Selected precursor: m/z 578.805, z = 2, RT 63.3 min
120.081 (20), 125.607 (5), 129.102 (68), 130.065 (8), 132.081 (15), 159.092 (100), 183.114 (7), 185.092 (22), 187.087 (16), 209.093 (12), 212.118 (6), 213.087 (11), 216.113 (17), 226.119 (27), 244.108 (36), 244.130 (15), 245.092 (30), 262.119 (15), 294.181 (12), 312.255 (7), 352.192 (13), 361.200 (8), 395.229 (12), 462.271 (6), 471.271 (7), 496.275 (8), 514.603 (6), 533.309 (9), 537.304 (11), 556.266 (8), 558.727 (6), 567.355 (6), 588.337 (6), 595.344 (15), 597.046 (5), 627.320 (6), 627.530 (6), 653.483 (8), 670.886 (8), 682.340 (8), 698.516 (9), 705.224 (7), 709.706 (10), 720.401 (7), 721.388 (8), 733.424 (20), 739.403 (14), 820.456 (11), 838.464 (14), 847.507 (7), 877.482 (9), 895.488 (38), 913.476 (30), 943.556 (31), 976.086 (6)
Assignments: y2+ +WG = 262.119 | y9+ = 913.476 | b2+ +DK = 244.130 | b5+ +PPV = 537.304 | b7+ +TT = 739.403 | b8+ +V = 838.464 | b9+ +G = 895.488 | y2-H2O+ = 244.108 | b2-H2O+ = 226.119 | b7-H2O+ = 721.388 | b7-H2O++ = 361.200 | b8-H2O+ = 820.456 | b9-H2O+ = 877.482 | internal PPV = 294.181 | internal PPVT = 395.229 | internal PPVTT = 496.275 | internal PPVTTV = 595.344 | immonium W = 159.092
Potential peptides: {"DKPPVTTVGWG": "98%"}
Modified residues: none; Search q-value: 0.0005; Protein's organism: Trichoplusia ni; Measured neutral mass: 1155.595 Da

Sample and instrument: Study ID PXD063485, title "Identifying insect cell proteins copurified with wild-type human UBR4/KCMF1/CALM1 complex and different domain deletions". Taxonomy: Trichoplusia ni. The sample: strain: High Five cells; material: purified recombinant human UBR4/KCMF1/CALM1 complex with copurified insect proteins; extract: HisTrap affinity and size-exclusion purification. Enzymatic digestion was performed using Asp-N. Data were collected with HCD fragmentation on Orbitrap Exploris 480.